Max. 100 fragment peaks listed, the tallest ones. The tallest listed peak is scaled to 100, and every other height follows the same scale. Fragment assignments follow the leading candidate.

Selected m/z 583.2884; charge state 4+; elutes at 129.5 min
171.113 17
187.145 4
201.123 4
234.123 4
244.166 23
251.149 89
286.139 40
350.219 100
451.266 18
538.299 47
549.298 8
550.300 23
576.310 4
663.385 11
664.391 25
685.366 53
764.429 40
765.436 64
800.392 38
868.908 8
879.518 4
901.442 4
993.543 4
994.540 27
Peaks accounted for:
251.149  b2
350.219  b3
451.266  y3
538.299  y4
576.310  b5
685.366  y5
800.392  y6
868.908  y15-H2O²⁺
901.442  y7
Interpretation: LHVPEPTGRPGC[Carbamidomethyl]QTDFSYLR (confidence 90%)
PTMs: carbamidomethylation on C12 | Elemental formula: C102H156N30O31S | Monoisotopic mass: 2329.1273 Da | Matched intensity: 55% | Backbone bonds with an ion: 8 of 19 | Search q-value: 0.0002

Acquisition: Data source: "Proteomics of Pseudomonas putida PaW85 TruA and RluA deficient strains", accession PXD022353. The sample was sourced from Pseudomonas putida KT2440. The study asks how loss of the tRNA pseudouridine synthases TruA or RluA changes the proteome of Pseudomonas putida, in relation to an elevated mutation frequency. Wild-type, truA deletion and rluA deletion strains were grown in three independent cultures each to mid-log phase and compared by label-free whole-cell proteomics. Cleavage enzyme: trypsin. Mass spectrometer used: LTQ Orbitrap XL.